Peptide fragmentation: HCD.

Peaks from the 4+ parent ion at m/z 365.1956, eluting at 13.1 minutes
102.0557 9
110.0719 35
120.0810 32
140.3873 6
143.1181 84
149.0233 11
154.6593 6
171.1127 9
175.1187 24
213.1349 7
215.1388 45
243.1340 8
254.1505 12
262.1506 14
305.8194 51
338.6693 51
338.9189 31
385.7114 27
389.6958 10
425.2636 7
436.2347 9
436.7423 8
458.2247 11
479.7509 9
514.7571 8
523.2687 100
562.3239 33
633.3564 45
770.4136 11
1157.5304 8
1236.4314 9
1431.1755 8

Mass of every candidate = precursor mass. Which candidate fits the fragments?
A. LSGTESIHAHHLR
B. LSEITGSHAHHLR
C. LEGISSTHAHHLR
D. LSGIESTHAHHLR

(C)
The number of matched b and y ions is 7 for A, 7 for B, 11 for C and 9 for D.

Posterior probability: 99%
Assignments:
102.0557,E immonium
110.0719,H immonium
143.1181,int. GI-CO
171.1127,int. GI
175.1187,y1
213.1349,y3²⁺
215.1388,a2
243.1340,b2
385.7114,y6²⁺
425.2636,y3
436.2347,y7²⁺
479.7509,y8²⁺
514.7571,y9-NH3²⁺
523.2687,y9²⁺
562.3239,y4
633.3564,y5
770.4136,y6